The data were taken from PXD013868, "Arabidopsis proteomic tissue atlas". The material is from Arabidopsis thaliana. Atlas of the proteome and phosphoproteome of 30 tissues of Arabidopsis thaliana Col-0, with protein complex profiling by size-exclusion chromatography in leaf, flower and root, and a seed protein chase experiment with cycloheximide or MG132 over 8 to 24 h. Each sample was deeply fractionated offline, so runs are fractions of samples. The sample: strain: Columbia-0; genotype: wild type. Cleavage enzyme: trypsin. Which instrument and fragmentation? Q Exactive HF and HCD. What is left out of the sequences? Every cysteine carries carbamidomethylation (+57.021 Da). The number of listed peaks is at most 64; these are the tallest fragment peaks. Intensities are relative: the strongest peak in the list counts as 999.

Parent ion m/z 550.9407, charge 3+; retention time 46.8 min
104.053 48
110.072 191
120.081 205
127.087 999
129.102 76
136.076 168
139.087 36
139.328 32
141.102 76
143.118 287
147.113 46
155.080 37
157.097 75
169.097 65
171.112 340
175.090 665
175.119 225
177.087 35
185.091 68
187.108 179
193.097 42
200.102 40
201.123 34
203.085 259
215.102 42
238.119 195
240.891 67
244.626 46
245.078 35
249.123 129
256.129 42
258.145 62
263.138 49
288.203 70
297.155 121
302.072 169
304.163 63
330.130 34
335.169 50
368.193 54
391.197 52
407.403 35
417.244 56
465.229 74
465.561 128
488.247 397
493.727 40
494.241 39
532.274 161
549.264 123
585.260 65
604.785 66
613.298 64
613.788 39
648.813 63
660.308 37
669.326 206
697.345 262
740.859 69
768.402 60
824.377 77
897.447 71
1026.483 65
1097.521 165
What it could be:
1. VASPAQAQ[Deamidated]EVHDELR, 0.99
Formula: C69H111N21O26
Theoretical neutral mass: 1649.8009 Da
Intensity explained: 41%
Cleavages seen: 13 of 14
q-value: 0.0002
Protein: Triosephosphate isomerase, cytosolic (CTIMC, P48491)
Residues: 176-190
Protein's organism: Arabidopsis thaliana
Order not fixed by the main ion series: V1-A2
Matched peaks:
m/z 110.072: imm(H)
m/z 143.118: a2
m/z 171.112: b2
m/z 175.119: y1
m/z 238.119: internal ASP-H2O
m/z 256.129: internal ASP
m/z 258.145: b3
m/z 288.203: y2
m/z 297.155: internal PAQ
m/z 330.130: internal AQ[Deamidated]E
m/z 335.169: y5++
m/z 368.193: internal PAQA
m/z 417.244: y3
m/z 465.229: y12+++
m/z 494.241: y13+++
m/z 532.274: y4
m/z 549.264: y9++
m/z 604.785: y10-NH3++
m/z 613.298: y10++
m/z 648.813: y11++
m/z 669.326: y5
m/z 697.345: y12++
m/z 740.859: y13++
m/z 768.402: y6
m/z 897.447: y7
m/z 1026.483: y8
m/z 1097.521: y9